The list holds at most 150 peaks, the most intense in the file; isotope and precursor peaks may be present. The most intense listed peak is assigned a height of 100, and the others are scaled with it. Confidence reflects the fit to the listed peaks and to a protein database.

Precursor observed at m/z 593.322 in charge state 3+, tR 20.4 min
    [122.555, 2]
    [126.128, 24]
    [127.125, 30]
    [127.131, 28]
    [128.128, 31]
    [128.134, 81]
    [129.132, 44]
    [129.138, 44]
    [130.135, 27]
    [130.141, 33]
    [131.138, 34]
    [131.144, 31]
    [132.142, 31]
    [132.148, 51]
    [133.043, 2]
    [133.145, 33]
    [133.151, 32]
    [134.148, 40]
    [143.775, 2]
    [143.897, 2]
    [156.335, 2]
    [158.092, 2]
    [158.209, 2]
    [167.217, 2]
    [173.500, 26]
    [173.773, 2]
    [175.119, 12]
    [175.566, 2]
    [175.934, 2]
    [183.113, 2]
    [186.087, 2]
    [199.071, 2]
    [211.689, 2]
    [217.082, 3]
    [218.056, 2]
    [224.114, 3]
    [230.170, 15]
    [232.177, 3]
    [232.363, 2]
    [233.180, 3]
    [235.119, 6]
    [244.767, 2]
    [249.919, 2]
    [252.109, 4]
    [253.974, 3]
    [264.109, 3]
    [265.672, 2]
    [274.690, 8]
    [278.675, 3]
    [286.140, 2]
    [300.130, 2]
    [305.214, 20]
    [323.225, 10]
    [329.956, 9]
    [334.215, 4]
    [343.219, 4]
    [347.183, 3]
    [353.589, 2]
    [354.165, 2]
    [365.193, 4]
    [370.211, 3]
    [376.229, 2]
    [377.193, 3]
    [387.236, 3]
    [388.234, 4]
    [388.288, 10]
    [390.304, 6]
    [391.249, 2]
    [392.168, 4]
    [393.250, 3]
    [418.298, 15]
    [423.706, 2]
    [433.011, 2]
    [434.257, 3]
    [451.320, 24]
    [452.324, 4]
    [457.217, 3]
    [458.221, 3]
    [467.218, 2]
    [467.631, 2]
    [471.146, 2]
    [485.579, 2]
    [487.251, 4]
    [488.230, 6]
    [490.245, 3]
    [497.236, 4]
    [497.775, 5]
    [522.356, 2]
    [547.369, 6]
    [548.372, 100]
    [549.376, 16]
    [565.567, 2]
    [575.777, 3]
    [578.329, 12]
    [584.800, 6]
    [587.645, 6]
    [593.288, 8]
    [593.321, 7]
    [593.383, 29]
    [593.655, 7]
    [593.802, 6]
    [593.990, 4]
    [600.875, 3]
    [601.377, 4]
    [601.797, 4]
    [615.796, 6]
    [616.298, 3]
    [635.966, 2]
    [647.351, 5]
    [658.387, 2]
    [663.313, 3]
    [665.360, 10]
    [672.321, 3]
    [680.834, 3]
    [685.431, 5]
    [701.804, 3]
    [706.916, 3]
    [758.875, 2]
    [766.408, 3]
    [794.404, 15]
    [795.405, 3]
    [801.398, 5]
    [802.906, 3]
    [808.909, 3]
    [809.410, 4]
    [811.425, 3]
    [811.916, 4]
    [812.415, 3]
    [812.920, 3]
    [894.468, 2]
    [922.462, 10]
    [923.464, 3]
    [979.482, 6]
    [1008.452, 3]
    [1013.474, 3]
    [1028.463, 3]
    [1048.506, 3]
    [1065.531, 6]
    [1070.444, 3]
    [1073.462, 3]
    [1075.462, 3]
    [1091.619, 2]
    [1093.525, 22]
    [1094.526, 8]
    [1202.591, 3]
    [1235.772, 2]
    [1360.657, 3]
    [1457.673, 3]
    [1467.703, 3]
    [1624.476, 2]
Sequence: [TMTpro]-LC[Carbamidomethyl]SEQGNHPK[TMTpro]
Probability correct: 0.99
Modifications: a TMTpro tag on the N-terminus, carbamidomethylation on C2 and a TMTpro tag on K10
Theoretical neutral mass: 1776.9438 Da
Explained intensity: 73%
Interpreted peaks: 126.128 [tag reporter], 127.125 [tag reporter], 127.131 [tag reporter], 128.128 [tag reporter], 128.134 [tag reporter], 129.132 [tag reporter], 129.138 [tag reporter], 130.135 [tag reporter], 130.141 [tag reporter], 131.138 [tag reporter], 131.144 [tag reporter], 132.142 [tag reporter], 132.148 [tag reporter], 133.043 [Imm-C(cam)], 133.145 [tag reporter], 133.151 [tag reporter], 134.148 [tag reporter], 158.092 [int QG-CO], 186.087 [int QG], 199.071 [int SE-H2O], 217.082 [int SE], 224.114 [int NH-CO], 235.119 [int HP], 252.109 [int NH], 274.690 [y2^2], 300.130 [int QGN], 305.214 [intact tag], 343.219 [y3^2], 390.304 [a1], 418.298 [b1], 451.320 [y1], 452.324 [y1 13C], 548.372 [y2], 549.376 [y2 13C], 578.329 [b2], 587.645 [precursor-NH3^3], 593.321 [precursor^3], 593.655 [precursor^3 13C], 593.990 [precursor^3 13C2], 615.796 [b8^2], 616.298 [b8^2 13C], 647.351 [b3-H2O], 665.360 [b3], 672.321 [y9-NH3^2], 680.834 [y9^2], 685.431 [y3], 766.408 [a4], 794.404 [b4], 795.405 [b4 13C], 894.468 [a5], 922.462 [b5], 923.464 [b5 13C], 979.482 [b6], 1065.531 [a7], 1093.525 [b7], 1094.526 [b7 13C], 1360.657 [y9]

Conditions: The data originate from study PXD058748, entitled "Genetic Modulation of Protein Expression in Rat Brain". The sample was sourced from Rattus norvegicus. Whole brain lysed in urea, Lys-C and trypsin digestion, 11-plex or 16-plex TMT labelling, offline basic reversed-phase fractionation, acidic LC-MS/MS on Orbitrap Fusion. Sample details: material: whole brain. Peptides were produced with trypsin as the protease. MS/MS on Orbitrap Fusion, fragmentation by HCD.